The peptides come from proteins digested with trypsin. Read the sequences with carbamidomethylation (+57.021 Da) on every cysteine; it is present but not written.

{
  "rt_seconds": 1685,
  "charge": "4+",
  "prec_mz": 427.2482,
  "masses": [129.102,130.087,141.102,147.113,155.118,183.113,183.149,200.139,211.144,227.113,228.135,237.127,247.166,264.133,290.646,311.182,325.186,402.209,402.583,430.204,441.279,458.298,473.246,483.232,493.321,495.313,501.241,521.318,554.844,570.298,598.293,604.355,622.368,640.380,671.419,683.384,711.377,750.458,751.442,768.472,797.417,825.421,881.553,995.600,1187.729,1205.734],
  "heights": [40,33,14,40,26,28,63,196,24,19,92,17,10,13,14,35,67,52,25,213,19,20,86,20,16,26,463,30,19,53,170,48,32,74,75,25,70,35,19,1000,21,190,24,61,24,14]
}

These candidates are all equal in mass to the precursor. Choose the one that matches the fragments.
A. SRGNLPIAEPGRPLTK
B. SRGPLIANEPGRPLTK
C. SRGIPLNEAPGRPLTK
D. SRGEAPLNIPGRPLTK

Candidate D, SRGEAPLNIPGRPLTK.

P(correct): 99%
Peak annotations: {"y7": 768.472, "b5": 501.241, "b4": 430.204, "LN-CO internal": 200.139, "b8": 825.421, "b6": 598.293, "LN internal": 228.135, "a5": 473.246, "y6": 671.419, "b7": 711.377, "PLN internal": 325.186, "PL-CO internal": 183.149, "y9": 995.600, "a6": 570.298, "a4": 402.209, "y1": 147.113, "y1-H2O": 129.102, "y7-H2O": 750.458, "PGR internal": 311.182, "y1-NH3": 130.087, "PGRPLT internal": 622.368, "PGRPL internal": 521.318, "y11(3+)": 402.583, "a7": 683.384, "y8": 881.553, "PL internal": 211.144, "y11-H2O": 1187.729, "y4": 458.298, "b5-H2O": 483.232, "y7-NH3": 751.442, "y10(2+)": 554.844, "b2-NH3": 227.113, "y8(2+)": 441.279, "y11": 1205.734, "b6-H2O(2+)": 290.646}